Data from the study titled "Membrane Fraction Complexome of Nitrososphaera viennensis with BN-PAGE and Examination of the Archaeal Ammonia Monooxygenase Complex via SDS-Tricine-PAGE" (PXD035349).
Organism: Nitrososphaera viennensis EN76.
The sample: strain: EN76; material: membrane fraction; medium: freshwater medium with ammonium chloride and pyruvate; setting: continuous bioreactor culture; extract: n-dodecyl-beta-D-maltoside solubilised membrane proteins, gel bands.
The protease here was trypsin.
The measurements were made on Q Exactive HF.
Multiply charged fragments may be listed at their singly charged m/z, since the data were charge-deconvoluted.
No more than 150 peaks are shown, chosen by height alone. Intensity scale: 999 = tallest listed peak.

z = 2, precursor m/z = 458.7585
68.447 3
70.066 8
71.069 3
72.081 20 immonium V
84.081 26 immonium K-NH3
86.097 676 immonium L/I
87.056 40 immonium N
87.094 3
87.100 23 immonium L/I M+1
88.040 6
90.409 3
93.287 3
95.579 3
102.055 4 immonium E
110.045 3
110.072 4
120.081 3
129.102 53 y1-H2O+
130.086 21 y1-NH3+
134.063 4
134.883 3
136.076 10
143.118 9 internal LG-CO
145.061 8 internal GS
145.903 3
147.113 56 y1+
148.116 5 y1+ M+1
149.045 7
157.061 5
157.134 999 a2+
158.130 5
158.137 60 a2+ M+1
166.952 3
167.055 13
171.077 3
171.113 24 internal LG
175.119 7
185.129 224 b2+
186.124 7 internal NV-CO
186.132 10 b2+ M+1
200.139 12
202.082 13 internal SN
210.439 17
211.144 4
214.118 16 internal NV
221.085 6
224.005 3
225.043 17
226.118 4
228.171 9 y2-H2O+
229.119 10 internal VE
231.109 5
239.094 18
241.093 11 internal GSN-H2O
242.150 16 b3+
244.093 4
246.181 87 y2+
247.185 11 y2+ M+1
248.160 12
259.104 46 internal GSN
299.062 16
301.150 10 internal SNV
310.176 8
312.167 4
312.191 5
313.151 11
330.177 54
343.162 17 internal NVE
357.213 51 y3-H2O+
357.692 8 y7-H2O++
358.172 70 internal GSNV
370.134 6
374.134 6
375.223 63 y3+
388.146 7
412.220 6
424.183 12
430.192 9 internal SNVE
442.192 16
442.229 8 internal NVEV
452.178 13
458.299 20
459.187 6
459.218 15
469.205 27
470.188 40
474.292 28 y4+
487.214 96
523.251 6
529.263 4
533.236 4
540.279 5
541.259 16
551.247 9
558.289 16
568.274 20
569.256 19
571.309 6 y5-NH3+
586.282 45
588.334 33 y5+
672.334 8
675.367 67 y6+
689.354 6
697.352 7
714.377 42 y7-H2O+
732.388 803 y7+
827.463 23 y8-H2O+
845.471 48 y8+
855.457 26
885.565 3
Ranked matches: {"ALGSNVEVK": 0.99}
Molecular formula: C39H69N11O14
Precursor mass error: -0.1 ppm
Intensity explained: 83%
Bond coverage: 8 of 8
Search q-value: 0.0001
Source protein: ABC uptake transporter, substrate-binding protein (NVIE_024150, A0A060HND3)
Taxon: Nitrososphaera viennensis
Residues the ladder does not order: none